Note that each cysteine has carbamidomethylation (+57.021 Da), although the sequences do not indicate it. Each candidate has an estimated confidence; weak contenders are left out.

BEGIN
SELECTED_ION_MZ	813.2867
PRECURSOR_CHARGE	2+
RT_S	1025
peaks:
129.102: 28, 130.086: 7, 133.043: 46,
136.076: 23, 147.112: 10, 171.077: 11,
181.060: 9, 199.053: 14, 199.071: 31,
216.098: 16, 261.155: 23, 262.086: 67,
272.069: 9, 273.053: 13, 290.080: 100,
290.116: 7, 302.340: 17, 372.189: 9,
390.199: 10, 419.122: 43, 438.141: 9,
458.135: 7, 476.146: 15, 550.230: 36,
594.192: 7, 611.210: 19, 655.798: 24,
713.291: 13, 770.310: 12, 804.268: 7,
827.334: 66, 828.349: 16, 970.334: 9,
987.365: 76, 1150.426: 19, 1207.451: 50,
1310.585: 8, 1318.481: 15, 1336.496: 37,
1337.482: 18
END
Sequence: CEEGYCGGYCENK, probability 0.99
Modified residues: only the fixed ones
Elemental formula: C64H92N18O26S3
Theoretical neutral mass: 1624.5592 Da
Error: -0.2 ppm
Explained intensity: 77%
Precursor neutral mass: 1624.559 Da
Stretches of unproven order: C1-E2
Fragment annotation: 147.112 -> y1; 261.155 -> y2; 390.199 -> y3; 550.230 -> y4; 713.291 -> y5; 770.310 -> y6; 827.334 -> y7; 987.365 -> y8; 1150.426 -> y9; 1207.451 -> y10; 1336.496 -> y11; 290.080 -> b2; 419.122 -> b3; 476.146 -> b4; 129.102 -> y1-H2O; 130.086 -> y1-NH3; 372.189 -> y3-H2O; 970.334 -> y8-NH3; 1318.481 -> y11-H2O; 272.069 -> b2-H2O; 458.135 -> b4-H2O; 133.043 -> a1; 262.086 -> a2; 438.141 -> internal-GYCG; 136.076 -> imm Y

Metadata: Sampled organism(s): Giardia duodenalis assemblage B. Trophozoite pellets lysed in 8 M urea, reduced, alkylated, acetone precipitated, trypsin digested; 500 ng injected in triplicate on EASY-nLC 1000 C18 60 min gradient, Q Exactive HF, top-15 data-dependent acquisition. Sample details: strain: WBC6; material: trophozoites; genotype: wild type (untransfected); medium: modified TYI-S-33. Protease used: trypsin. Mass spectrometer: Q Exactive HF. Fragmentation method: HCD.